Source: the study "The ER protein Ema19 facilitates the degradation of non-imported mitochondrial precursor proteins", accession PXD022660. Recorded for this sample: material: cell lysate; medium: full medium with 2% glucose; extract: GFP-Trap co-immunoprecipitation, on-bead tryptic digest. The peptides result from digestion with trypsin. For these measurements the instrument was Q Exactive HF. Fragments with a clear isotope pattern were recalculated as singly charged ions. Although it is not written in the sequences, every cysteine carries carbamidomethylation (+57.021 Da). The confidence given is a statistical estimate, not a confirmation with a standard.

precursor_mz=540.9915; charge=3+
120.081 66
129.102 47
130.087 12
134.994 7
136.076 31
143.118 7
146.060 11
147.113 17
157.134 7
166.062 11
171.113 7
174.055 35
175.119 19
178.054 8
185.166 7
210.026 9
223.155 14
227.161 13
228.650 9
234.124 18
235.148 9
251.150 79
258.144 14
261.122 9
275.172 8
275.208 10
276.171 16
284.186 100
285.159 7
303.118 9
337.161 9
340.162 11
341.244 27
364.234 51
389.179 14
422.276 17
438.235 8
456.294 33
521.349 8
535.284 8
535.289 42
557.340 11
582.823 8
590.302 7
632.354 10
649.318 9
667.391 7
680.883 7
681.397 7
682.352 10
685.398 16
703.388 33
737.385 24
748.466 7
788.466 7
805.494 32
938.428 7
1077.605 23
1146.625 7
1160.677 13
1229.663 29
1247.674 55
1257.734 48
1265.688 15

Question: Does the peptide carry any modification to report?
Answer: No, none to report.

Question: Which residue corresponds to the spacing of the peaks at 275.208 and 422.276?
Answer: Spacing 147.068 -> phenylalanine (F), residue mass 147.068.

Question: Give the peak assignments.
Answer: 147.11 -> y1 +K, 275.21 -> y2 +K, 422.28 -> y3 +F, 521.35 -> y4 +V, 748.47 -> y6 +NL, 805.49 -> y7 +G, 1160.68 -> y12, 1257.73 -> y13 +P, 251.15 -> b2 +LH, 364.23 -> b3 +I, 632.35 -> b7, 703.39 -> b8 +A, 129.10 -> y1-H2O, 130.09 -> y1-NH3, 788.47 -> y7-NH3, 223.16 -> a2, 285.16 -> internal-LGN, 340.16 -> internal-PGGGA, 120.08 -> F immonium

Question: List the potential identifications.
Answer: LHIPGGGALGNLVFKK [very strong]

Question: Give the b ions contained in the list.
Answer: b2, b3, b7 and b8.

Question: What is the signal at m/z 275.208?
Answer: m/z: 275.208 | Ion: y2 | Description: the last 2 residues (KK), charge 1+

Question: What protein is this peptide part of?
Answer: Long-chain-fatty-acid--CoA ligase 1 (FAA1, P30624, Saccharomyces cerevisiae), residues 403 to 418.

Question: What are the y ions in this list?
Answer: y1, y2, y3, y4, y6, y7, y12 and y13.